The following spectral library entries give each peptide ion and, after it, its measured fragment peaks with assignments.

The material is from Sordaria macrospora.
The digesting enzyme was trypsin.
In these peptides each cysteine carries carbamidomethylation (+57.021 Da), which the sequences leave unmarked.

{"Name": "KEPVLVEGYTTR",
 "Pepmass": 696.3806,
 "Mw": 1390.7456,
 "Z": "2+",
 "mz": [101.067,101.107,117.102,120.081,129.102,136.076,155.081,169.133,172.107,175.119,182.092,183.076,185.164,191.117,195.112,197.128,200.103,213.159,219.113,222.123,228.133,236.138,240.134,241.117,258.145,271.138,293.113,299.134,310.211,346.139,347.171,357.213,371.227,373.184,381.285,390.209,393.248,409.280,418.207,421.242,454.264,519.250,538.325,567.350,567.809,578.252,597.297,682.315,726.341,793.340,811.357,825.408,938.493,974.420,1037.561,1045.457,1046.447,1134.608,1156.488,1164.556,1165.538,1173.514,1244.542,1263.652],
 "intensity": [19,2,2,24,45,8,2,18,2,7,3,2,3,14,2,22,11,2,11,5,3,2,29,4,8,4,5,3,15,2,13,2,2,3,3,9,3,4,5,3,3,8,2,2,13,7,21,27,34,5,26,39,56,43,13,40,4,100,6,5,2,8,3,14],
 "label": ["","a1","","","","imm Y","","internal PV-CO","","y1","","","internal VL-CO","","","internal PV","","internal VL","","","","","b2-H2O","b2-NH3","b2","","","","internal PVL","","","","","","","","","internal PVLV","","","b4","","internal PVLVE","b5","y10^2","","y5","","y6","","","y7","y8","","y9","","","y10","","","","","","y11"]}
Chance of being right: 99%

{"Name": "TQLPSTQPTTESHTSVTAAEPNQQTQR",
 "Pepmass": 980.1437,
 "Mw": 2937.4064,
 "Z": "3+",
 "mz": [202.113,212.103,213.087,230.113,268.130,298.176,301.789,303.169,325.186,326.172,343.197,396.188,404.225,414.197,527.282,532.281,756.378,842.382,854.409,871.437,922.422,940.434,1000.482,1066.473,1071.516,1093.008,1142.556,1147.546,1148.028,1167.513,1183.550,1184.570,1207.058,1241.571,1243.601,1250.079,1250.592,1289.586,1312.609,1313.590,1335.626,1342.649,1346.634,1353.627,1355.654,1429.698,1454.669,1507.668,1525.707,1530.754,1596.745,1597.730,1667.803,1725.785,1754.837,1755.811,1883.852,1984.909,2165.005,2182.002,2183.026,2183.054,2578.193,2596.195],
 "intensity": [3,5,2,100,3,2,1,3,1,1,23,2,2,9,3,2,2,3,3,61,2,2,18,3,22,3,15,3,3,3,1,2,3,1,33,1,4,2,4,3,1,7,2,3,9,18,1,2,3,13,2,2,7,10,4,5,2,2,9,3,30,5,18,99],
 "label": ["","b2-H2O","b2-NH3","b2","","internal LPS","","","b3-H2O","b3-NH3","b3","","y3","internal PSTQ","b5","y4","b7","","y7-NH3","y7","","","y8","","y9","","y10","y21-NH3^2","","","","b11","","y23-NH3^2","y11","y23^2","","y24-H2O^2","","","","y12","y25-NH3^2","","","y13","","","","y14","b15","","y15","","y16","","y17","y18","b21","","y20","","y24-H2O","y24"]}
Chance of being right: 99%

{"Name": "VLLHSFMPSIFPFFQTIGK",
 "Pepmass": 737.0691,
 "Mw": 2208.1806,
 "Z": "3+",
 "mz": [159.089,167.081,185.093,187.109,201.123,204.134,212.103,217.134,245.129,261.124,276.135,277.086,296.197,298.175,310.175,314.208,317.218,377.180,392.196,406.142,407.227,418.264,435.310,439.216,463.301,469.761,472.255,520.260,529.298,535.186,546.323,550.332,563.320,603.294,616.291,621.301,669.405,679.388,693.392,697.405,716.371,729.374,734.392,800.446,805.445,810.425,828.438,840.461,881.485,934.489,936.539,937.515,960.468,976.539,994.516,1012.534,1047.564,1084.584,1097.612,1107.602,1125.600,1160.645,1272.658,1273.683],
 "intensity": [7,4,4,2,2,10,2,16,13,2,4,4,8,2,2,5,4,2,7,10,17,12,2,2,6,2,2,8,3,10,5,7,2,15,2,7,2,10,25,22,7,3,3,4,2,5,71,29,2,6,2,100,2,2,42,22,12,16,8,17,8,7,2,3],
 "label": ["","internal PS-H2O","internal PS","y2-NH3","y4-NH3^2","y2","","internal FP-CO","internal FP","","internal FQ","","","internal PSI","","","y3","internal FQT","internal FPF","","","y4","a4","","b4","","","","y5-NH3","","y5","b5","b10^2","","","internal PFFQT","a6","b6-H2O","y6","b6","","","","a7","","b7-H2O","b7","y7","","","","y8","","","b9-H2O","b9","","y9","a10","b10-H2O","b10","","b11",""]}
Chance of being right: 99%